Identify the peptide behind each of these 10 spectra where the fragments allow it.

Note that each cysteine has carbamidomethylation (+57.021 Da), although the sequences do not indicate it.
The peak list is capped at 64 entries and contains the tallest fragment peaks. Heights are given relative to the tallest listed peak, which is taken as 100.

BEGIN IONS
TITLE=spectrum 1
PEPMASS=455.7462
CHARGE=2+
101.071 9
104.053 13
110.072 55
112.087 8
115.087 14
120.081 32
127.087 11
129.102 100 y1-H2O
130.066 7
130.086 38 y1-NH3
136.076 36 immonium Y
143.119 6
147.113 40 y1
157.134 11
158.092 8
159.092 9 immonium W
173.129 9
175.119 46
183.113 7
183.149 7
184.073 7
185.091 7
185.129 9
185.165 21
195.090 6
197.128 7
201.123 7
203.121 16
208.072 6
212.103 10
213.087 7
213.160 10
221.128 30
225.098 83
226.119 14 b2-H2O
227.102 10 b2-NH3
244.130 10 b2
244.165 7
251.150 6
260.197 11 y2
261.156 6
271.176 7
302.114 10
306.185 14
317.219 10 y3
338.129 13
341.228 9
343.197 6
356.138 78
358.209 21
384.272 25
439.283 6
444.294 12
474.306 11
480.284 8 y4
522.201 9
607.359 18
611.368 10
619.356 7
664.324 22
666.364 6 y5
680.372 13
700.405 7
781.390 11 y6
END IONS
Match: KDWYGIK isolated at M+1, probability 0.90
Order not shown by the fragments: none

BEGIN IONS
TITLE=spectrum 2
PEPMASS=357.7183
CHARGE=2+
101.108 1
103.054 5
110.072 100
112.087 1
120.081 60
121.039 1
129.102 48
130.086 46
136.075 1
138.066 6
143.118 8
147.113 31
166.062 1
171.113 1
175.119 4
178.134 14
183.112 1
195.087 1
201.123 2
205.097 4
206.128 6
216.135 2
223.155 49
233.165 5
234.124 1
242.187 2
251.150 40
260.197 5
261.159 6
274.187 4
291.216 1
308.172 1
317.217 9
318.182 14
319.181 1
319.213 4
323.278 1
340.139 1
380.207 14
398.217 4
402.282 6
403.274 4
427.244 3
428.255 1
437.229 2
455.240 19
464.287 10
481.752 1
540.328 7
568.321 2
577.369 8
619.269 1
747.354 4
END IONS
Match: no confident match

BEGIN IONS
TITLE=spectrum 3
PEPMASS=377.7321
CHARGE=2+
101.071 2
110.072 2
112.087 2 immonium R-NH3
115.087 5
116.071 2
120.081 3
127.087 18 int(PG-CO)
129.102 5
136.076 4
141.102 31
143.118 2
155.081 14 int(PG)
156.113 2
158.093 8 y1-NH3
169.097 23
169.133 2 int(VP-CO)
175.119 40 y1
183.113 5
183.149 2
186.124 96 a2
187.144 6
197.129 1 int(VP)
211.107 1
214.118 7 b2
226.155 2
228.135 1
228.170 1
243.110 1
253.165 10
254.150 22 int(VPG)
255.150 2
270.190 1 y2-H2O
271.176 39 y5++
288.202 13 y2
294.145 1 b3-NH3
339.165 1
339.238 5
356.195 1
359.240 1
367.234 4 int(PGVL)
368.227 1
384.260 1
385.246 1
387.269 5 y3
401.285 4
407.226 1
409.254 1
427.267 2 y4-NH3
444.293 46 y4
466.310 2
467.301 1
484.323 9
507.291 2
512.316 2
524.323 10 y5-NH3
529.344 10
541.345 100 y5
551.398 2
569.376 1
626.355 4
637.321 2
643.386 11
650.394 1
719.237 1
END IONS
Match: NVPGVLR, probability 0.80 / something unlisted, probability 0.20

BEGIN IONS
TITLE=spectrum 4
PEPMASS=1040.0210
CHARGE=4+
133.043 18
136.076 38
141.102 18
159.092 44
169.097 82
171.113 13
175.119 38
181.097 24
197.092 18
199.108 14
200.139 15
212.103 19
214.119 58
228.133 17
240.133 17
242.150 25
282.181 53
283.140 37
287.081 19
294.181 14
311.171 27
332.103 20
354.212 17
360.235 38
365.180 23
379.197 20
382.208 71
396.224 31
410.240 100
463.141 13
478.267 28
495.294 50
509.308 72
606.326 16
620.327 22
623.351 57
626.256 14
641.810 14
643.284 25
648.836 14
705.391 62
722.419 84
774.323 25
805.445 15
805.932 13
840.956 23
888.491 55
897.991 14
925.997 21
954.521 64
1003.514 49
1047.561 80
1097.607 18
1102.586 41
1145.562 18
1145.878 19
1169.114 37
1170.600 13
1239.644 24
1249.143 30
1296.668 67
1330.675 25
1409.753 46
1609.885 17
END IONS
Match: no confident match

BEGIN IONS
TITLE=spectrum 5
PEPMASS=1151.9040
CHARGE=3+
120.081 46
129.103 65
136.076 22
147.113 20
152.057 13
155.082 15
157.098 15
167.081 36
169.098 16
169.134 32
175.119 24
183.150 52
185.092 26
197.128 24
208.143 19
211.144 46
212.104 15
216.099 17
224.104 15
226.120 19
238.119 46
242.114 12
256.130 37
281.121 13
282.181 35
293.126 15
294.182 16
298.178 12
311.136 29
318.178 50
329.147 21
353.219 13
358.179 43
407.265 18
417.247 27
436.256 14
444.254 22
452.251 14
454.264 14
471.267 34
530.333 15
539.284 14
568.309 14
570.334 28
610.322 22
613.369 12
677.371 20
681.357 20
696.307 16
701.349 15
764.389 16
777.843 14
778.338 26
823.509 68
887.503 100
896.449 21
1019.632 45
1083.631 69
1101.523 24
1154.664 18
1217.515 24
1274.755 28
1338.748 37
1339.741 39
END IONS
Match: no peptide assigned

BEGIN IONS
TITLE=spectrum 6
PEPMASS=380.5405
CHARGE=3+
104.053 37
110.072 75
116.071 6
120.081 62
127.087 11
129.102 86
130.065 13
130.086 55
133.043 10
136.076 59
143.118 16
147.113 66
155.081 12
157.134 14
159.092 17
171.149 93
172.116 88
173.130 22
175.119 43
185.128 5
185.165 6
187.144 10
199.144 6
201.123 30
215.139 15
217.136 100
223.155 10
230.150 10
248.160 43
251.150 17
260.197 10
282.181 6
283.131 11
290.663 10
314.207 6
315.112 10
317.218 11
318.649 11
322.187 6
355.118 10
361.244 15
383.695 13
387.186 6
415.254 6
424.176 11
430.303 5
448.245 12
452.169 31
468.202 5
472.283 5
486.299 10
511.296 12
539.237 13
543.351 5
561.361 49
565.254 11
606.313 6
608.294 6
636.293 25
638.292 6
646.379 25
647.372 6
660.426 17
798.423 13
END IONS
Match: none found

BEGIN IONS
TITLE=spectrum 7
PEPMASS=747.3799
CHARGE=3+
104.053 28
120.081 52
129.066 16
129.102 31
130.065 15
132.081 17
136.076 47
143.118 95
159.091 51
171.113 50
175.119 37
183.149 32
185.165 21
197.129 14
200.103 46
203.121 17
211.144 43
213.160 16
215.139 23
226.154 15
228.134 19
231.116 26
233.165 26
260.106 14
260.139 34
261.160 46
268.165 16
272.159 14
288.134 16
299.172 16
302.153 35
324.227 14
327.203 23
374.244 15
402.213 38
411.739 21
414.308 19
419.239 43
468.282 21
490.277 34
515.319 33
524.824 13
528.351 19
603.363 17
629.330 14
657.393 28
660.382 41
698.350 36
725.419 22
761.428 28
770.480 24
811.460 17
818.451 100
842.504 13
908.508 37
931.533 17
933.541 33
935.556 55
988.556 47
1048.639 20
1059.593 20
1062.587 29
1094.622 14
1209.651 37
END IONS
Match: no reliable match

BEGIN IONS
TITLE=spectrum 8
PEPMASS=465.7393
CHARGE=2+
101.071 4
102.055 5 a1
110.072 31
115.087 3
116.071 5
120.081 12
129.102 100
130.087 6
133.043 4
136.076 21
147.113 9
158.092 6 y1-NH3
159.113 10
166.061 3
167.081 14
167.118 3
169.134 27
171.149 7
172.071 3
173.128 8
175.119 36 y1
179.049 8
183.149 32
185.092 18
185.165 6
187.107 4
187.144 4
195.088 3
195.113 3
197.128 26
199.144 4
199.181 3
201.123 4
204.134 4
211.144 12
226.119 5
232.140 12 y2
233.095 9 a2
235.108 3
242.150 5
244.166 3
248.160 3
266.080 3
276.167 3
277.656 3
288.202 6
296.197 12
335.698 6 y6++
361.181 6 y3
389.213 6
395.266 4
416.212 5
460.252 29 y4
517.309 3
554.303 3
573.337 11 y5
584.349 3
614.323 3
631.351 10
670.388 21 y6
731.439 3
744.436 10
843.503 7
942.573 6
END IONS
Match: EMPIVEGR, probability 0.95
Order not shown by the fragments: E1-M2

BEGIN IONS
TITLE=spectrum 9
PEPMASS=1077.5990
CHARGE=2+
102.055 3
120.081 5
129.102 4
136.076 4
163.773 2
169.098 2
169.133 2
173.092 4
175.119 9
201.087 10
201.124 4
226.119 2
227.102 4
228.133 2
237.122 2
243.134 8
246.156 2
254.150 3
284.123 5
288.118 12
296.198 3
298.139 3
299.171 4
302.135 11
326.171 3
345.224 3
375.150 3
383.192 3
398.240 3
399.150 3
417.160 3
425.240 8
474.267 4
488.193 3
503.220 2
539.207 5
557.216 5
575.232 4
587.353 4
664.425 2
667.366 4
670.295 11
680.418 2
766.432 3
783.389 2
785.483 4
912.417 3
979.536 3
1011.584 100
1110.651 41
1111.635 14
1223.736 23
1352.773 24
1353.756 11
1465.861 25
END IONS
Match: unknown

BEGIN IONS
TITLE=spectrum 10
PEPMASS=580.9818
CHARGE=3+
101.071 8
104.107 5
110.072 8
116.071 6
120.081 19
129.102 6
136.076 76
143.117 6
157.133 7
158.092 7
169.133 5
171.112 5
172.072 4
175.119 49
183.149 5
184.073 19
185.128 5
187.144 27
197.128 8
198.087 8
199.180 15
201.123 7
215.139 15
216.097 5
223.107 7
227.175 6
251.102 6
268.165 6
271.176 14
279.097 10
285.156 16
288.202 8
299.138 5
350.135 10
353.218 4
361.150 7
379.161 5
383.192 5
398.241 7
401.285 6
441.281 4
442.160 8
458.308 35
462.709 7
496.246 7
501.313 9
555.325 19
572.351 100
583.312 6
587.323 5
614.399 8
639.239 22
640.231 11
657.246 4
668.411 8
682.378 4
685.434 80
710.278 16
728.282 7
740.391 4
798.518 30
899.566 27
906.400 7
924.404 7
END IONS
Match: unassigned

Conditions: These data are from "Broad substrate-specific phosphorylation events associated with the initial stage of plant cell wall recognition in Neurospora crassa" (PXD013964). Sample origin: Neurospora crassa. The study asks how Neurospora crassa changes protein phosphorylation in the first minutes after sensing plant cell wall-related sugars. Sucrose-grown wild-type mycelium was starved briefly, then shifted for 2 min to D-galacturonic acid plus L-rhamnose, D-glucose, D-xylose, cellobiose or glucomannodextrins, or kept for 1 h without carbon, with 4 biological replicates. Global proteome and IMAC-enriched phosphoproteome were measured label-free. Digest: trypsin. MS/MS acquired on Q Exactive.